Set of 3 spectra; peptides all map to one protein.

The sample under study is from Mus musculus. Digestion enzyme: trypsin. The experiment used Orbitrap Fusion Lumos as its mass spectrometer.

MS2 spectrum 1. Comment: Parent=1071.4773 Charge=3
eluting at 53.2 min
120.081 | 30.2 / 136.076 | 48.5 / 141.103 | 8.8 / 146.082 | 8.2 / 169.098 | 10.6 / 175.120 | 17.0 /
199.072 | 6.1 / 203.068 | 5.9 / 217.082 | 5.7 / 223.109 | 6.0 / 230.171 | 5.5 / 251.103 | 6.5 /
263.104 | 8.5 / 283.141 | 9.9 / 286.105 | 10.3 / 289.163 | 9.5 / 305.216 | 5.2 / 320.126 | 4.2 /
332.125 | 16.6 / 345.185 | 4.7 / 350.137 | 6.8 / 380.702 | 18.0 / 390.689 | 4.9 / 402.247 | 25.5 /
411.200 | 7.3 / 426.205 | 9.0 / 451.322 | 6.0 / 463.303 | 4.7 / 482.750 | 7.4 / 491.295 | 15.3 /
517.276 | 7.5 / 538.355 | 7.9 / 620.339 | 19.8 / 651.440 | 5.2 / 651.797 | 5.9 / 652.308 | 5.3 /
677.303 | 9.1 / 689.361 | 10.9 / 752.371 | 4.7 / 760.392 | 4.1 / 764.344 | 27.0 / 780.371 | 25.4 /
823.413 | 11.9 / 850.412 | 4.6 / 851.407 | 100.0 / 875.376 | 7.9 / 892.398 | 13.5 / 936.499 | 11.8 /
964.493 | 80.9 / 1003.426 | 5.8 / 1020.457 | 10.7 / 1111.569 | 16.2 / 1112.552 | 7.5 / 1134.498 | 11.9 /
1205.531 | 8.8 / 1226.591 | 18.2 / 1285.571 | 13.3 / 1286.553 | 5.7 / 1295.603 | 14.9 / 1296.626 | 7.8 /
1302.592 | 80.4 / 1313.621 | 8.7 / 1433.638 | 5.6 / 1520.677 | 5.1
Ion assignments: 175.120 = y1 +R | 289.163 = y2 +N | 402.247 = y3 +L | 517.276 = y4 +D | 677.303 = y5 +C[+57.0215] | 764.344 = y6 +S | 892.398 = y7 +Q | 1020.457 = y8 +Q | 1134.498 = y9 +N | 1205.531 = y10 +A | 1302.592 = y11 +P | 651.797 = y11^2+ | 1433.638 = y12 +M | 1520.677 = y13 +S | 491.295 = b1 +[+304.2071]-W | 620.339 = b2 +E | 780.371 = b3 +C[+57.0215] | 851.407 = b4 +A | 964.493 = b5 +I | 1111.569 = b6 +F | 1226.591 = b7 +D | 1313.621 = b8 +S | 875.376 = y7-17 | 1003.426 = y8-17 | 1285.571 = y11-17 | 1295.603 = b8-18 | 463.303 = a1 | 752.371 = a3 | 823.413 = a4 | 936.499 = a5 | 141.103 = internal PA-28 | 169.098 = internal PA | 199.072 = internal SE-18 | 203.068 = internal DS | 217.082 = internal SE | 223.109 = internal SY-28 | 251.103 = internal SY | 263.104 = internal FD | 283.141 = internal PAN | 332.125 = internal FDS-18 | 350.137 = internal FDS | 411.200 = internal PANQ | 120.081 = immonium F | 136.076 = immonium Y | 305.216 = intact tag
Best candidate: [+304.2071]-WEC[+57.0215]AIFDSYSESMPANQQSC[+57.0215]DLNR (confidence 99%)

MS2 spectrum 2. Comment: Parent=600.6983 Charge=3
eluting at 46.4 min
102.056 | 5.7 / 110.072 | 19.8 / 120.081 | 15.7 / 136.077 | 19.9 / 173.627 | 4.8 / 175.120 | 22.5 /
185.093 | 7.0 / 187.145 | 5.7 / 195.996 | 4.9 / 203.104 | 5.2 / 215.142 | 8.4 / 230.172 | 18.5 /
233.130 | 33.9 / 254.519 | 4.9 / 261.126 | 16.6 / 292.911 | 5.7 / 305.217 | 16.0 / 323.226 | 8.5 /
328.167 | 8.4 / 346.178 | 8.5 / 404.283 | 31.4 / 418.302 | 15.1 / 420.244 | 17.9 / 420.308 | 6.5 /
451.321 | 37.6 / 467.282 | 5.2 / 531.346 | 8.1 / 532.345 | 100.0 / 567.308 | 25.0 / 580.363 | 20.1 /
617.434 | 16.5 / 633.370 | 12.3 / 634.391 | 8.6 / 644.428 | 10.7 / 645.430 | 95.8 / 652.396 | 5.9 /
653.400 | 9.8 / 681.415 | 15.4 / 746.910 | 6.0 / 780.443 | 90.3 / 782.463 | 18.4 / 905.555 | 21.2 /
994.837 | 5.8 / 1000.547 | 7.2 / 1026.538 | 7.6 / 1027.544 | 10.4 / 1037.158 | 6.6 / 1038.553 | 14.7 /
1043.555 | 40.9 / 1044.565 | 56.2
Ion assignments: 451.321 = y1 +K[+304.2071] | 580.363 = y2 +E | 681.415 = y3 +T | 782.463 = y4 +T | 404.283 = b1 +[+304.2071]-V | 532.345 = b2 +Q | 645.430 = b3 +I | 905.555 = b5 +PY | 617.434 = a3 | 102.056 = immonium E | 136.077 = immonium Y | 305.217 = intact tag
Best candidate: [+304.2071]-VQIPYLTTEK[+304.2071] (confidence 99%)

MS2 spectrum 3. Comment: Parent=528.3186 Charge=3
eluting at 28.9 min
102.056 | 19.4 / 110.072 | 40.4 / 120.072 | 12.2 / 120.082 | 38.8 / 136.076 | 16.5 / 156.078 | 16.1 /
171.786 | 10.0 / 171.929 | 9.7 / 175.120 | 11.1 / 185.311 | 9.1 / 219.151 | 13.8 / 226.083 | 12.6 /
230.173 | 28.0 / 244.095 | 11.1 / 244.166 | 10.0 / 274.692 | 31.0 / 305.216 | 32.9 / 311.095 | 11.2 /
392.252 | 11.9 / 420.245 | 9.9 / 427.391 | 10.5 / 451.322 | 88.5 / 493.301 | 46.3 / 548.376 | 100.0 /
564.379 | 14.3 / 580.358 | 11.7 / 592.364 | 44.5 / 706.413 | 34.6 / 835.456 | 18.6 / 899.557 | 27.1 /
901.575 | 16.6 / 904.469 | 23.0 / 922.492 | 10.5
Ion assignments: 451.322 = y1 +K[+304.2071] | 548.376 = y2 +P | 274.692 = y2^2+ | 392.252 = b1 +[+304.2071]-S | 493.301 = b2 +T | 592.364 = b3 +V | 706.413 = b4 +N | 835.456 = b5 +E | 922.492 = b6 +S | 904.469 = b6-18 | 564.379 = a3 | 226.083 = internal NE-18 | 244.095 = internal NE | 102.056 = immonium E | 305.216 = intact tag
Best candidate: [+304.2071]-STVNESLPK[+304.2071] (confidence 99%)

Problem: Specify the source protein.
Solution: RalBP1-associated Eps domain-containing protein 2 (Reps2, Q80XA6).

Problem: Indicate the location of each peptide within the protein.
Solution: VQIPYLTTEK (148-157), WECAIFDSYSESMPANQQSCDLNR (364-387), STVNESLPK (417-425).

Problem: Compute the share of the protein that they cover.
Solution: Of the 647 residues in the protein, the peptides cover 43, or 7%.